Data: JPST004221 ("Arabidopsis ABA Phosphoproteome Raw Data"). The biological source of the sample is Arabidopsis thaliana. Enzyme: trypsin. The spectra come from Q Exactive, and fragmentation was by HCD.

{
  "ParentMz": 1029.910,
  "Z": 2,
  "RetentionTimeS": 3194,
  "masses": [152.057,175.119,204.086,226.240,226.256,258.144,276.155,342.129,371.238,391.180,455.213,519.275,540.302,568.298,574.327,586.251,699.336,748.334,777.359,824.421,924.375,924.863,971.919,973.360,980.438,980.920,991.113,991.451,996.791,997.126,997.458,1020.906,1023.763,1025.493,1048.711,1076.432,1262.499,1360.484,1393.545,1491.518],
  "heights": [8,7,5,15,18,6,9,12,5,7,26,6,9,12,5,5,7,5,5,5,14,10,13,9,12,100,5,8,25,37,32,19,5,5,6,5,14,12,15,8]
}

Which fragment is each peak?
  258.14 y2-H2O
  276.16 y2
  342.13 int. PDE
  391.18 y3
  455.21 b4
  519.28 y4
  540.30 a5
  568.30 b5
  586.25 int. PDEIM
  699.34 b6
  777.36 y6
  924.38 y16-H3PO4(2+)
  973.36 y16(2+)
  980.92 precursor-H3PO4(2+)
  1020.91 precursor-H2O(2+)
  1076.43 y9-H3PO4
  1262.50 y11-H3PO4
  1360.48 y11
  1393.55 y12-H3PO4
  1491.52 y12

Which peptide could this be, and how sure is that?
LPDEIMGEDS[Phospho]DEEKDEK
Certainty: very high

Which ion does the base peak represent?
Ion: precursor-H3PO4(2+). m/z: 980.920. Corresponds to the whole peptide after loss of phosphoric acid.

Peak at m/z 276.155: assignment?
m/z 276.155 corresponds to y2, i.e. the last 2 residues (EK), charge 1+.